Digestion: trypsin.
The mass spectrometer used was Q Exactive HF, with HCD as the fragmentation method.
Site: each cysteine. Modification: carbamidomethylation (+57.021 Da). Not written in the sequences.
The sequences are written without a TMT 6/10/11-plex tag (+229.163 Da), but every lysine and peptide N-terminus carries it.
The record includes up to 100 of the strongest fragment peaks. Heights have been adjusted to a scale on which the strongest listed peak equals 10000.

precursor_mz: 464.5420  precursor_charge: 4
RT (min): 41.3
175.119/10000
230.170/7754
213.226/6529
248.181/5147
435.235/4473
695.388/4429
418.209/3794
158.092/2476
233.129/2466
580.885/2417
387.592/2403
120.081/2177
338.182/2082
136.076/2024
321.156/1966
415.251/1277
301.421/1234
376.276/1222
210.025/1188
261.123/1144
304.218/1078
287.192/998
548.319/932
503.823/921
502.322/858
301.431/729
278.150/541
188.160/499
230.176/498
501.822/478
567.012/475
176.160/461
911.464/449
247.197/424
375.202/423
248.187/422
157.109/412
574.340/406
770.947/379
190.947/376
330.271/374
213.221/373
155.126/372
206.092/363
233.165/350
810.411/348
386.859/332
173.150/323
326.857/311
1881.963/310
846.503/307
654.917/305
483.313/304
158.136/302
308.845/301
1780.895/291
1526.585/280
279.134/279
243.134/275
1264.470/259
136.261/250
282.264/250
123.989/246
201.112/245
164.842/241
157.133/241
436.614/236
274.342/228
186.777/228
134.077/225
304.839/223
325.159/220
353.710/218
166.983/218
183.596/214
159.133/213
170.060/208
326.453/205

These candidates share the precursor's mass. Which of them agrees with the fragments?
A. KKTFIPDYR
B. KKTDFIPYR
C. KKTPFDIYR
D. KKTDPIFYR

B, which is KKTDFIPYR.

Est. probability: 99%
Ions assigned: 120.081 is Imm-F | 136.076 is Imm-Y | 157.109 is y1-H2O | 158.092 is y1-NH3 | 175.119 is y1 | 230.170 is tag ion | 233.129 is PY-CO internal | 261.123 is PY internal | 321.156 is y2-NH3 | 338.182 is y2 | 387.592 is b4^3 | 418.209 is y3-NH3 | 435.235 is y3 | 436.614 is b5^3 | 548.319 is y4 | 574.340 is KTD internal | 580.885 is b4^2 | 695.388 is y5 | 810.411 is y6 | 911.464 is y7